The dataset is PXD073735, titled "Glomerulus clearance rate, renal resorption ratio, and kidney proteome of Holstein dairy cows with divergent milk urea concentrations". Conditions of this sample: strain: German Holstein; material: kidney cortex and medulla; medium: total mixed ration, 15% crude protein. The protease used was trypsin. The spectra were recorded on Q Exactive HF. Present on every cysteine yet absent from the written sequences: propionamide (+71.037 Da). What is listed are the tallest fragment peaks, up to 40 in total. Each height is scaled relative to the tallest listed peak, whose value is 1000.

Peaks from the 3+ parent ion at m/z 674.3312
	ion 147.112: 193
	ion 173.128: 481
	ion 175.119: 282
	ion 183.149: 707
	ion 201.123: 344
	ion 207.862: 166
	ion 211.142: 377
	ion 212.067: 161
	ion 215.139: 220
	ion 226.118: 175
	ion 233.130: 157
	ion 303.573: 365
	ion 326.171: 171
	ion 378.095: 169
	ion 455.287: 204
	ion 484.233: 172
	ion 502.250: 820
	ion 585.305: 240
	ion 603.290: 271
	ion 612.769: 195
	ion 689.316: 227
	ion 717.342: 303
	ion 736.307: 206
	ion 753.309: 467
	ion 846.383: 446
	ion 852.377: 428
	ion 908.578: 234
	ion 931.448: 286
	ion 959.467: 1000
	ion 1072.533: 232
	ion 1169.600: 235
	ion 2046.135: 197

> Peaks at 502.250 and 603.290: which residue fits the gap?
That is a gap of 101.040, so it matches threonine (T) (residue mass 101.048).

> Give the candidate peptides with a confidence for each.
YDDM[+15.9949]LVVPIIENTPEEK
Reliability: near certain
Could also be: none

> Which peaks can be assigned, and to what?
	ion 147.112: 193 [y1]
	ion 173.128: 481 [n/a]
	ion 175.119: 282 [n/a]
	ion 183.149: 707 [internal PI-CO]
	ion 201.123: 344 [n/a]
	ion 207.862: 166 [n/a]
	ion 211.142: 377 [internal PI]
	ion 212.067: 161 [n/a]
	ion 215.139: 220 [n/a]
	ion 226.118: 175 [n/a]
	ion 233.130: 157 [n/a]
	ion 303.573: 365 [n/a]
	ion 326.171: 171 [n/a]
	ion 378.095: 169 [internal DDM[+15.9949]]
	ion 455.287: 204 [n/a]
	ion 484.233: 172 [y4-H2O]
	ion 502.250: 820 [y4]
	ion 585.305: 240 [y10++]
	ion 603.290: 271 [y5]
	ion 612.769: 195 [n/a]
	ion 689.316: 227 [b6-CH4SO]
	ion 717.342: 303 [y6]
	ion 736.307: 206 [n/a]
	ion 753.309: 467 [b6]
	ion 846.383: 446 [y7]
	ion 852.377: 428 [b7]
	ion 908.578: 234 [n/a]
	ion 931.448: 286 [n/a]
	ion 959.467: 1000 [y8]
	ion 1072.533: 232 [n/a]
	ion 1169.600: 235 [y10]
	ion 2046.135: 197 [n/a]